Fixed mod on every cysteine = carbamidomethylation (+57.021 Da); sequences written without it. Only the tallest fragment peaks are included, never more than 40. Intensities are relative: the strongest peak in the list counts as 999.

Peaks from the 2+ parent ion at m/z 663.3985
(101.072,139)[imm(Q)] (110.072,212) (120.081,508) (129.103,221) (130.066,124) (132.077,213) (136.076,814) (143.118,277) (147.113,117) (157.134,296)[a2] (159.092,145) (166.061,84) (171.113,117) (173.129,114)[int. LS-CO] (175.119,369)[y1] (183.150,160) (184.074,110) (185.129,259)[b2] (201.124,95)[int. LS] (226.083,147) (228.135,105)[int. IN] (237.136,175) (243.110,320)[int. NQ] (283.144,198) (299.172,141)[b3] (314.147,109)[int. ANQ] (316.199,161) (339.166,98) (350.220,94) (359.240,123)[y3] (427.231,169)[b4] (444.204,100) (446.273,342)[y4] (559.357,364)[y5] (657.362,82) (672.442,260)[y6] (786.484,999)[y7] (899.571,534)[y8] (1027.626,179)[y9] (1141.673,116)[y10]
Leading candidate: LANQINLLSALR
Confidence in the match: 99%
Modified residues: none
Molecular formula: C58H104N18O17
Calculated mass: 1324.7827 Da
Error: -0.2 ppm
Explained intensity: 55%
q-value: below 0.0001
Protein match: Phosphatidate cytidylyltransferase, mitochondrial (NCU04429, Q7RZ45)
Neutral mass: 1324.782 Da
Order not shown by the fragments: L1-A2, A10-L11

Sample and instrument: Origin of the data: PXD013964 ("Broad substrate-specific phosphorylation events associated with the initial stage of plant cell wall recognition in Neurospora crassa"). Biological source: Neurospora crassa. Mycelia lysed, reduced, alkylated, trypsin digested, C18 desalted; 200 µg peptides enriched for phosphopeptides by Fe3+-NTA IMAC; label-free LC-MS/MS on Q Exactive (HF) for global and phospho-proteome. Sample details: strain: FGSC 2489; genotype: wild type; medium: Vogel's salts, pre-grown on 2% sucrose; treatment: D-xylose; dose: 2 mM; time: 2 minute. The proteins underwent trypsin digestion.